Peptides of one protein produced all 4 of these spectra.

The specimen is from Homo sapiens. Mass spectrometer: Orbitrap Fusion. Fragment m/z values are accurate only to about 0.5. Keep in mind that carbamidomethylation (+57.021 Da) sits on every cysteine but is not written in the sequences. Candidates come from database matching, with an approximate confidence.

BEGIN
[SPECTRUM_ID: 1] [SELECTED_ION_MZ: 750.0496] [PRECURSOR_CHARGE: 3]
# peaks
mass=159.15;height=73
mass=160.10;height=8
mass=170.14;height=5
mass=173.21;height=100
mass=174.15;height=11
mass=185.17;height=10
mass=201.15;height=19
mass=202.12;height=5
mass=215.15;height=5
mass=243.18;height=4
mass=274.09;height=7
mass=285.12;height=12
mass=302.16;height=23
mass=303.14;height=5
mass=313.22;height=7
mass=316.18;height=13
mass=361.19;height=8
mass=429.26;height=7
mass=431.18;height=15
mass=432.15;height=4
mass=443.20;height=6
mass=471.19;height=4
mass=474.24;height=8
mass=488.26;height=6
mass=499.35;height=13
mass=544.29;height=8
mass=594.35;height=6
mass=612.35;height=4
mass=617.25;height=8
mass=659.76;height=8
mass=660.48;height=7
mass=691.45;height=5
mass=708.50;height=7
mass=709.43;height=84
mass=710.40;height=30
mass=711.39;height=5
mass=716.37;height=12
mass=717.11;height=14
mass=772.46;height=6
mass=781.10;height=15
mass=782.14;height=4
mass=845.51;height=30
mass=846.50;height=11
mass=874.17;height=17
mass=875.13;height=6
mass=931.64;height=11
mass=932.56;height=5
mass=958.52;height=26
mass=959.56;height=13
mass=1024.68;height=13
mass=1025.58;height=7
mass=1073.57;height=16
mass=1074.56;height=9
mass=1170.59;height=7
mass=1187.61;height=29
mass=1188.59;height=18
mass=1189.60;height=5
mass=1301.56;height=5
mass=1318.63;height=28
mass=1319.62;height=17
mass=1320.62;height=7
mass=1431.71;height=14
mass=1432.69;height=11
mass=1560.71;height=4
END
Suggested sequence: TVWDWELMNDIK(+8)PIWQR(+10)
Match probability: 0.99
Assigned peaks: 185.17 y1 | 313.22 y2 | 499.35 y3 | 612.35 y4 | 709.43 y5 | 845.51 y6 | 958.52 y7 | 1073.57 y8 | 1187.61 y9 | 1318.63 y10 | 659.76 y10++ | 1431.71 y11 | 716.37 y11++ | 1560.71 y12 | 781.10 y12++ | 874.17 y13++ | 931.64 y14++ | 1024.68 y15++ | 201.15 b2 | 1170.59 y9-NH3 | 173.21 a2 | 474.24 a4 | 159.15 imm. W | 710.40 y5 isotope | 846.50 y6 isotope | 959.56 y7 isotope | 1074.56 y8 isotope | 1188.59 y9 isotope | 1319.62 y10 isotope | 1432.69 y11 isotope

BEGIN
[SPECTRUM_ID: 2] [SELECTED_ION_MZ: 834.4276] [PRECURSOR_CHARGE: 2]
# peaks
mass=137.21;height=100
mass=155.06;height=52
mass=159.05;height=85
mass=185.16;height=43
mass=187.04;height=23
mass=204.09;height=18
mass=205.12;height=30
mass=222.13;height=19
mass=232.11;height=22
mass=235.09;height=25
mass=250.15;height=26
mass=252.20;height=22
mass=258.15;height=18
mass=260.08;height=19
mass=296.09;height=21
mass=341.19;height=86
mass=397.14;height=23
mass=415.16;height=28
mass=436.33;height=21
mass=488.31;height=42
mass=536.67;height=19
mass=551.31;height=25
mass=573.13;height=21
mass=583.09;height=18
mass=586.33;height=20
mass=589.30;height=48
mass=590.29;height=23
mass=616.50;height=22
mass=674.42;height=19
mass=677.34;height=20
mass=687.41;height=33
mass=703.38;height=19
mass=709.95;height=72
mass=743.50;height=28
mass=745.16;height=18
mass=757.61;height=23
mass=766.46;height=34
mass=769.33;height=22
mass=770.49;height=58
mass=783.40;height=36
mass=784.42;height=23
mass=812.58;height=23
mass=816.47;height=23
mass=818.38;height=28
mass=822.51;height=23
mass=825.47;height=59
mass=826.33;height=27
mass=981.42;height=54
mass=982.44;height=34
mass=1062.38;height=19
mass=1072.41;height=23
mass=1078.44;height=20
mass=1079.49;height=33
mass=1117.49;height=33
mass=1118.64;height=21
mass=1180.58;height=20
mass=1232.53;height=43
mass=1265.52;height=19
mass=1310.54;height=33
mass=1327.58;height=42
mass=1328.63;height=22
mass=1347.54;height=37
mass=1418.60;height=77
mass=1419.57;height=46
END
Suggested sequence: K(+8)IADDK(+8)YNDTFWK(+8)
Match probability: 0.99
Assigned peaks: 155.06 y1 | 341.19 y2 | 488.31 y3 | 589.30 y4 | 818.38 y6 | 981.42 y7 | 1117.49 y8 | 1232.53 y9 | 1347.54 y10 | 674.42 y10++ | 1418.60 y11 | 709.95 y11++ | 766.46 y12++ | 250.15 b2 | 436.33 b4 | 551.31 b5 | 687.41 b6 | 1079.49 b9 | 1180.58 b10 | 1327.58 b11 | 232.11 b2-H2O | 1062.38 b9-NH3 | 1310.54 b11-NH3 | 222.13 a2 | 825.47 prec-H2O++ | 159.05 imm. W | 590.29 y4 isotope | 982.44 y7 isotope | 1118.64 y8 isotope | 1328.63 b11 isotope | 1419.57 y11 isotope

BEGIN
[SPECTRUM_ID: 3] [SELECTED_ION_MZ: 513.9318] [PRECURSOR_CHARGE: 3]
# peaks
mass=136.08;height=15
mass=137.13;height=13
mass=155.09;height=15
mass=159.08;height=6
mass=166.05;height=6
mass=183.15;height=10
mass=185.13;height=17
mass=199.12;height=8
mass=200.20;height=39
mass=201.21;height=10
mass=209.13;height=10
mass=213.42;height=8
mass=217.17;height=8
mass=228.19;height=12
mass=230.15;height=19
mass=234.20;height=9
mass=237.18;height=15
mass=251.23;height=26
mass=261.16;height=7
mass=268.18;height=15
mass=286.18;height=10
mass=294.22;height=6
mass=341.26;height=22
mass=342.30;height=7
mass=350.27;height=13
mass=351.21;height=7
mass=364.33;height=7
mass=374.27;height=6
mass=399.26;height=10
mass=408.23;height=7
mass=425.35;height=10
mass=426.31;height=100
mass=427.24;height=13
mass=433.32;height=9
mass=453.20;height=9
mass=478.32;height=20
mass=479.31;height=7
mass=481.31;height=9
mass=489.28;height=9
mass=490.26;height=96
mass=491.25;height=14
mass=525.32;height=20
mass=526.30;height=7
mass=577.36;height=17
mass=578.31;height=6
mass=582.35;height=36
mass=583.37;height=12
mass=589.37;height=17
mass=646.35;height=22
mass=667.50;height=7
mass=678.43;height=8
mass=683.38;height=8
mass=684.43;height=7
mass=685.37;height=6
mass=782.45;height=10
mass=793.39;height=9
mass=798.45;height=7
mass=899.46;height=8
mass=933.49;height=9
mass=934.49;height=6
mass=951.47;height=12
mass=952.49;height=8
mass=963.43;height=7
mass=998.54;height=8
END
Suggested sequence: NLLHVTDTGVGM(ox)TR(+10)
Match probability: 0.99
Assigned peaks: 185.13 y1 | 286.18 y2 | 433.32 y3 | 217.17 y3++ | 490.26 y4 | 589.37 y5 | 646.35 y6 | 374.27 y7++ | 963.43 y9 | 228.19 b2 | 341.26 b3 | 478.32 b4 | 577.36 b5 | 678.43 b6 | 793.39 b7 | 951.47 b9 | 268.18 y2-H2O | 933.49 b9-H2O | 200.20 a2 | 479.31 b4 isotope | 491.25 y4 isotope | 578.31 b5 isotope | 952.49 b9 isotope

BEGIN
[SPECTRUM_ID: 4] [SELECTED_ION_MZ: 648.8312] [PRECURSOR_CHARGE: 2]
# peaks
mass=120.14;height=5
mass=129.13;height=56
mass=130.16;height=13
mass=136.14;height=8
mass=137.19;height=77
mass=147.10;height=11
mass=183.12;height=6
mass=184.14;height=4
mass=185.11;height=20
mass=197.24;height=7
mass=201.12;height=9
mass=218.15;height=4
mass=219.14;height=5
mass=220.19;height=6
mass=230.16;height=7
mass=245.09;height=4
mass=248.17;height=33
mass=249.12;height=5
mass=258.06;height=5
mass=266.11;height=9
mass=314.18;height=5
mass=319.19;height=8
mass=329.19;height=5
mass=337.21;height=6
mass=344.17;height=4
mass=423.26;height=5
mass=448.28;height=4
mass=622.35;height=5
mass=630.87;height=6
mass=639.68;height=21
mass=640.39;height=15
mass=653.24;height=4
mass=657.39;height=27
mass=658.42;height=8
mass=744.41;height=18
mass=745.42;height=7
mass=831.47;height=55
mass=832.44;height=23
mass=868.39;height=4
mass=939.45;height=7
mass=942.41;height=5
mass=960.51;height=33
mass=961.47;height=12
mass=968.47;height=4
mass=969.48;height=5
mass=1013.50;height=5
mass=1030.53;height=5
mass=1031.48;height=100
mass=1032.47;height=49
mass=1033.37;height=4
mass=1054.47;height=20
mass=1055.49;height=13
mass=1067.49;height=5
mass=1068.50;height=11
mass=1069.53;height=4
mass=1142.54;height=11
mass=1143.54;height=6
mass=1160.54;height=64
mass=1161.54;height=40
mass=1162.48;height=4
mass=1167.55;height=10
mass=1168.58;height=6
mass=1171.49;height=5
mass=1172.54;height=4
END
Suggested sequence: K(+8)EAESSPFVER(+10)
Match probability: 0.99
Assigned peaks: 185.11 y1 | 314.18 y2 | 657.39 y5 | 329.19 y5++ | 744.41 y6 | 831.47 y7 | 960.51 y8 | 1031.48 y9 | 1160.54 y10 | 266.11 b2 | 337.21 b3 | 942.41 y8-H2O | 1013.50 y9-H2O | 1142.54 y10-H2O | 248.17 b2-H2O | 319.19 b3-H2O | 448.28 b4-H2O | 622.35 b6-H2O | 639.68 prec-H2O++ | 120.14 imm. F | 658.42 y5 isotope | 745.42 y6 isotope | 832.44 y7 isotope | 961.47 y8 isotope | 1032.47 y9 isotope | 1161.54 y10 isotope

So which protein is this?
Endoplasmin (HSP90B1, P14625).

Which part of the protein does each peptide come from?
NLLHVTDTGVGMTR (143-156), TVWDWELMNDIKPIWQR (329-345), KIADDKYNDTFWK (474-486), KEAESSPFVER (547-557).

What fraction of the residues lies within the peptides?
The protein has 803 residues and they cover 55 of them (7%).